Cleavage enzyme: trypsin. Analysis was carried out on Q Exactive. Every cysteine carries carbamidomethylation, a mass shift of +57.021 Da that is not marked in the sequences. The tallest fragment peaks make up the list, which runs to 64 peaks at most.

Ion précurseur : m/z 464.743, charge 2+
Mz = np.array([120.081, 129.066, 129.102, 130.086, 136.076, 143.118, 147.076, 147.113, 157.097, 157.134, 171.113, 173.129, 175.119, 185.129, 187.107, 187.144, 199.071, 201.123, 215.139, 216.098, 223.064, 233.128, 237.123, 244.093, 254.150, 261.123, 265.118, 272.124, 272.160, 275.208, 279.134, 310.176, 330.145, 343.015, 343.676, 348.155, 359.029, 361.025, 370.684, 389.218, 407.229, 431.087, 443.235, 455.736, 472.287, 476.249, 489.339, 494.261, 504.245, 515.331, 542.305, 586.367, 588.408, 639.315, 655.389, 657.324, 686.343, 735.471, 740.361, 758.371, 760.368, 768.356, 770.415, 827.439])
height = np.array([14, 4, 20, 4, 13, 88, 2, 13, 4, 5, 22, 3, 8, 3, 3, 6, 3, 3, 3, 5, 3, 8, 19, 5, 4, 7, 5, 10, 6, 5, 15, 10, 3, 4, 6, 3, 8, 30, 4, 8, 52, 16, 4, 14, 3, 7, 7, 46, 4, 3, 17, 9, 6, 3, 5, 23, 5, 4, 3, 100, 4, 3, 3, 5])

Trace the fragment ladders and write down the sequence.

The precursor ion at m/z 464.743 carries charge 2+, so its neutral mass is 927.471 Da.

For the y series, read from the C-terminus and start from water plus a proton (19.018):
y1 147.113: +128.095 = K
y2 310.176: +163.063 = Y
y3 407.229: +97.053 = P
y4 494.261: +87.032 = S
y5 657.324: +163.063 = Y
y6 758.371: +101.047 = T
Subtracting the last y ion from MH+: 170.11 = possibly A + V, or G + L/I

b series, N-terminal end first, starting from the mass of a proton (1.007):
b2 171.113: +170.106 = possibly A + V, or G + L/I
b3 272.160: +101.047 = T

That gives <gap 170.106>TYSPYK; these steps do not settle the rest.

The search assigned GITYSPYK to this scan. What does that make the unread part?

The gap of 170.106 is GI, calculated 170.106.
Whole peptide: calculated 927.470 Da, measured 927.471.

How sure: almost certain, 99%
Identified fragments: y1-18 (129.102); y1-17 (130.086); imm Y (136.076); a2 (143.118); y1 (147.113); b2 (171.113); IT-28 internal (187.144); IT internal (215.139); PY-28 internal (233.128); TY-28 internal (237.123); b3-18 (254.150); PY internal (261.123); TY internal (265.118); b3 (272.160); y2 (310.176); YSP-18 internal (330.145); YSP internal (348.155); y6-18^2 (370.684); y3-18 (389.218); y3 (407.229); parent-18^2 (455.736); y4-18 (476.249); y4 (494.261); b5-18 (504.245); y5-18 (639.315); y5 (657.324); y6-18 (740.361); y6 (758.371)